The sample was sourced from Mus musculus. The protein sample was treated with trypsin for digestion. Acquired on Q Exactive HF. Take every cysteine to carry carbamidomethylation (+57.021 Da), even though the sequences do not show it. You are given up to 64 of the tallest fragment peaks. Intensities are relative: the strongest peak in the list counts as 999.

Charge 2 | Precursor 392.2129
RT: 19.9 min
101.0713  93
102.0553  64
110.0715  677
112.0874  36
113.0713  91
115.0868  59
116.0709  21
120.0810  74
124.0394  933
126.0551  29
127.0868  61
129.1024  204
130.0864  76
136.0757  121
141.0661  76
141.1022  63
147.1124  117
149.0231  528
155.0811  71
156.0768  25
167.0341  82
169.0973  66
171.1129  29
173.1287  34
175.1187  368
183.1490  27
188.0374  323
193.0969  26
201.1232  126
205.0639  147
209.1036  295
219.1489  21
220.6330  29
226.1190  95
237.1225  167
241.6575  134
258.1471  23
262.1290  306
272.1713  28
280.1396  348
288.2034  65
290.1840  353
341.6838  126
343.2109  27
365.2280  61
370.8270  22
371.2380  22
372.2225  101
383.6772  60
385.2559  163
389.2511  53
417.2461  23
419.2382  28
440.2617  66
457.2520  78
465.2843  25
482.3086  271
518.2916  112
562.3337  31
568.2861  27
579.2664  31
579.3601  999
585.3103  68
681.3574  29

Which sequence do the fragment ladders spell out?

The neutral mass calculated from the precursor m/z 392.2129 and charge 2+ is 782.411 Da.

The y ions, taken from the C-terminus, build up from water plus a proton (19.018):
y1 175.1187: +156.1009 = R
y2 288.2034: +113.0847 = L/I
y3 385.2559: +97.0525 = P
y4 482.3086: +97.0527 = P
y5 579.3601: +97.0515 = P
Mass difference, last y ion to MH+: 204.06 = possibly G + M(+15.99)

What the steps support is (204.06 Da)PPPLR; they leave the rest open. L = Leu or Ile.

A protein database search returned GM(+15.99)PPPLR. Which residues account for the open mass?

204.06 = GM(+15.99) (calculated 204.057)
The whole peptide comes to 782.411 Da, against 782.411 measured.

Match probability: 0.99
Peaks accounted for:
| m/z | ion |
|---|---|
| 112.0874 | Imm-R-NH3 |
| 141.0661 | b2-CH4SO |
| 175.1187 | y1 |
| 205.0639 | b2 |
| 241.6575 | y4 2+ |
| 288.2034 | y2 |
| 290.1840 | y5 2+ |
| 385.2559 | y3 |
| 465.2843 | y4-NH3 |
| 482.3086 | y4 |
| 562.3337 | y5-NH3 |
| 579.3601 | y5 |